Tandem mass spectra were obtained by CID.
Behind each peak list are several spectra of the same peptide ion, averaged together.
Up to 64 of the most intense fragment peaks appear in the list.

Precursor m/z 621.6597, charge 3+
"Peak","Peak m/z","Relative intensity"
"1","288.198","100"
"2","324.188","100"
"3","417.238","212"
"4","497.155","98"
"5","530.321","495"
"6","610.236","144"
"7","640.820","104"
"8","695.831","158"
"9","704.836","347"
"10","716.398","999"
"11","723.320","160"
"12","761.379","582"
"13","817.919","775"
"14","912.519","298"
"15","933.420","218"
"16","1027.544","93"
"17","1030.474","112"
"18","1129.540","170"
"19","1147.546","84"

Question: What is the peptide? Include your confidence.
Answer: EVLLEDHDPVWLELR
Confidence: 99%

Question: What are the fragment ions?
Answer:
288.198 → y2
324.188 → b3-H2O
417.238 → y3
497.155 → int EDHD
530.321 → y4
695.831 → y11-H2O²⁺
704.836 → y11²⁺
716.398 → y5
761.379 → y12²⁺
817.919 → y13²⁺
912.519 → y7
933.420 → b8-H2O
1027.544 → y8
1030.474 → b9-H2O
1129.540 → b10-H2O
1147.546 → b10

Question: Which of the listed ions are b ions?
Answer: b10.

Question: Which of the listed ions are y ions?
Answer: y2, y3, y4, y5, y7, y8, y11, y12 and y13.

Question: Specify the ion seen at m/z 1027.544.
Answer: You are looking at y8 at m/z 1027.544, which corresponds to the last 8 residues (DPVWLELR), charge 1+.